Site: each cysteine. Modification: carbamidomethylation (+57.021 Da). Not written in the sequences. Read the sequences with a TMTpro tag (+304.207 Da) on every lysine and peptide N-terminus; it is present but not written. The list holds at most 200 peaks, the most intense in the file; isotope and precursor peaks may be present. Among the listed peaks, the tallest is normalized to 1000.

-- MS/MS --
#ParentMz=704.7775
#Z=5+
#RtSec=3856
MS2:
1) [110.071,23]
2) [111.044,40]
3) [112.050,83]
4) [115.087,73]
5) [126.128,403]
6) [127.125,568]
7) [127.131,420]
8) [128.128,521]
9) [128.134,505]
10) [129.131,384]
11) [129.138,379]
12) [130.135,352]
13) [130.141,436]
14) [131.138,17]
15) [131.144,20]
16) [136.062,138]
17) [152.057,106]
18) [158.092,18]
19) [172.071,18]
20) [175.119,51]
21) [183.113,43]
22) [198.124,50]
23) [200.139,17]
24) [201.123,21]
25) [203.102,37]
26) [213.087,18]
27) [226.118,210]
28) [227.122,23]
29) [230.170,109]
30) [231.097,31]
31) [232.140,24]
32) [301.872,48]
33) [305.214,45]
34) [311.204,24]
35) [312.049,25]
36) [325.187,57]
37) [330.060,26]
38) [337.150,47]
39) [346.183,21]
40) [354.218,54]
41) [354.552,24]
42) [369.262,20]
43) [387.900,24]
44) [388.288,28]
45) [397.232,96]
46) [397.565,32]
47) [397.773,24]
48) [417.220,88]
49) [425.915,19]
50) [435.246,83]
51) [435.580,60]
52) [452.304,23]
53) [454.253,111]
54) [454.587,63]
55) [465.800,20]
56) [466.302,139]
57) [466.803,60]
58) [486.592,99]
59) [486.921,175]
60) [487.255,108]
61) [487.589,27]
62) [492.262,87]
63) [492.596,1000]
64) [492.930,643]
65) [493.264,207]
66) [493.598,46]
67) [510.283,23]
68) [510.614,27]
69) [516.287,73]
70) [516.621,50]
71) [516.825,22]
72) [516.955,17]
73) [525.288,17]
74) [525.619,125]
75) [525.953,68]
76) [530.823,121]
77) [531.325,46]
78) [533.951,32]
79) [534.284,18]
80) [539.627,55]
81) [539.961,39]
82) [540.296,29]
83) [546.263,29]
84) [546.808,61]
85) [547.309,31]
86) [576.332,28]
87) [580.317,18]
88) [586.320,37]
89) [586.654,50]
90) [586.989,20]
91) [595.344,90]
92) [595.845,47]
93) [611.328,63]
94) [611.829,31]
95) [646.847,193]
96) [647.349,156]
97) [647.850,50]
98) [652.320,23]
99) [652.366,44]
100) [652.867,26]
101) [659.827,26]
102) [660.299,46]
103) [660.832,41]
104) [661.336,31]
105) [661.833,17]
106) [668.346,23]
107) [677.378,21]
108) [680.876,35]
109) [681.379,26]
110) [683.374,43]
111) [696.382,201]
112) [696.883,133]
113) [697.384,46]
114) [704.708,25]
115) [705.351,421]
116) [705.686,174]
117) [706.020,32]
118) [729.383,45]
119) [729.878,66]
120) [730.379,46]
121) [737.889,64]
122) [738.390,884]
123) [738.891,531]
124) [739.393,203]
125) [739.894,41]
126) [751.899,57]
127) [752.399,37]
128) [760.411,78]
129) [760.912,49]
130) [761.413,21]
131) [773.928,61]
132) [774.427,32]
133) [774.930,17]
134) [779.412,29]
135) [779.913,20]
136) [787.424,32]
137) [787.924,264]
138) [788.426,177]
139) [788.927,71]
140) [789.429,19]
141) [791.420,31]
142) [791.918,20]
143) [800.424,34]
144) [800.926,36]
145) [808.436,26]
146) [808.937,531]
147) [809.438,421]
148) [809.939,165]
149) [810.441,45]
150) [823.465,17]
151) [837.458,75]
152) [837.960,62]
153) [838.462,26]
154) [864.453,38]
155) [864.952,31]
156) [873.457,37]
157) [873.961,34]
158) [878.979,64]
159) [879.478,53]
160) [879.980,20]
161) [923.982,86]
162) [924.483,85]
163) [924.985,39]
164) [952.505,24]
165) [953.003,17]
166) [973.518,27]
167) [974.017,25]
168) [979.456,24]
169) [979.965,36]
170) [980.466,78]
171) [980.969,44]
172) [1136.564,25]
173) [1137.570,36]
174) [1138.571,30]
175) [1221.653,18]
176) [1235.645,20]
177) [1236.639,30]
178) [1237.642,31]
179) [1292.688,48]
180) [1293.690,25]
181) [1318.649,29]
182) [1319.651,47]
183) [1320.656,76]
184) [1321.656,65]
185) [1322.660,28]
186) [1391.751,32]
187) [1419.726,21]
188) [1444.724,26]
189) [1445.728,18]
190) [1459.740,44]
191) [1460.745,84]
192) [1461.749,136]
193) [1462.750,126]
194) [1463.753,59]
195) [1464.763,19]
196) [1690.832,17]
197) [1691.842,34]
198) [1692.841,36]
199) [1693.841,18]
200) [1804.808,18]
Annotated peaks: {"110.071": "Imm-H", "126.128": "reporter ion", "127.125": "reporter ion", "127.131": "reporter ion", "128.128": "reporter ion", "128.134": "reporter ion", "129.131": "reporter ion", "129.138": "reporter ion", "130.135": "reporter ion", "130.141": "reporter ion", "131.138": "reporter ion", "131.144": "reporter ion", "158.092": "y1-17", "172.071": "internal-NG", "175.119": "y1", "183.113": "internal-VT-18", "198.124": "internal-PQ-28", "201.123": "internal-VT", "203.102": "internal-TE-28", "213.087": "internal-TE-18", "226.118": "internal-PQ", "227.122": "internal-PQ M+1", "231.097": "internal-TE", "232.140": "y2", "305.214": "cleaved tag", "311.204": "b3^3+", "325.187": "internal-PQV", "346.183": "y3", "354.218": "b4^3+", "354.552": "b4^3+ M+1", "369.262": "b1^2+", "397.232": "b5^3+", "397.565": "b5^3+ M+1", "397.773": "b2^2+", "417.220": "y4", "435.246": "b6^3+", "435.580": "b6^3+ M+1", "454.253": "b7^3+", "454.587": "b7^3+ M+1", "466.302": "b3^2+", "466.803": "b3^2+ M+1", "492.596": "b8^3+", "492.930": "b8^3+ M+1", "493.264": "b8^3+ M+2", "493.598": "b8^3+ M+3", "525.619": "b9^3+", "525.953": "b9^3+ M+1", "530.823": "b4^2+", "531.325": "b4^2+ M+1", "539.627": "y12^3+", "539.961": "y12^3+ M+1", "540.296": "y12^3+ M+2", "546.263": "y5", "546.808": "y7^2+", "547.309": "y7^2+ M+1", "595.344": "b5^2+", "595.845": "b5^2+ M+1", "611.328": "y8^2+", "611.829": "y8^2+ M+1", "646.847": "y9^2+", "647.349": "y9^2+ M+1", "647.850": "y9^2+ M+2", "652.366": "b6^2+", "652.867": "b6^2+ M+1", "660.299": "y6", "680.876": "b7^2+", "681.379": "b7^2+ M+1", "696.382": "y10^2+", "696.883": "y10^2+ M+1", "697.384": "y10^2+ M+2", "729.383": "b8-18^2+", "729.878": "b8-17^2+", "730.379": "b8-17^2+ M+1", "738.390": "b8^2+", "738.891": "b8^2+ M+1", "739.393": "b8^2+ M+2", "739.894": "b8^2+ M+3", "751.899": "y11-17^2+", "752.399": "y11-17^2+ M+1", "760.411": "y11^2+", "760.912": "y11^2+ M+1", "761.413": "y11^2+ M+2", "779.412": "b9-17^2+", "779.913": "b9-17^2+ M+1", "787.924": "b9^2+", "788.426": "b9^2+ M+1", "788.927": "b9^2+ M+2", "789.429": "b9^2+ M+3", "800.424": "y12-17^2+", "800.926": "y12-17^2+ M+1", "808.937": "y12^2+", "809.438": "y12^2+ M+1", "809.939": "y12^2+ M+2", "810.441": "y12^2+ M+3", "837.458": "b10^2+", "837.960": "b10^2+ M+1", "838.462": "b10^2+ M+2", "864.453": "y13-18^2+", "864.952": "y13-18^2+ M+1", "873.457": "y13^2+", "873.961": "y13^2+ M+1", "878.979": "b11-18^2+", "879.478": "b11-18^2+ M+1", "879.980": "b11-18^2+ M+2", "923.982": "y14^2+", "924.483": "y14^2+ M+1", "924.985": "y14^2+ M+2", "952.505": "b12^2+", "953.003": "b12^2+ M+1", "973.518": "y15^2+", "974.017": "y15^2+ M+1", "1221.653": "y8", "1292.688": "y9", "1293.690": "y9 M+1", "1391.751": "y10"}
Rank 1: KGHEENGDVVTEPQVAEKNEANGR (0.99)
PTMs: only the fixed ones; Formula: C130[13C]21H246N38[15N]6O51; Bonds covered: 23 of 23; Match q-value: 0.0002; Source protein: ATP-binding cassette sub-family F member 2 (ABCF2, Q9UG63); Residues: 25-48; Species: Homo sapiens; Neutral mass: 3518.851 Da; Order not shown by the fragments: none

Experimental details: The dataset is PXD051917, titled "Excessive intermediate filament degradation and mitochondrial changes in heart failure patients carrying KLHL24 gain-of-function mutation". Material from Homo sapiens was analysed. Digestion of the proteins employed trypsin. Spectra from Orbitrap Exploris 480, fragmentation method HCD.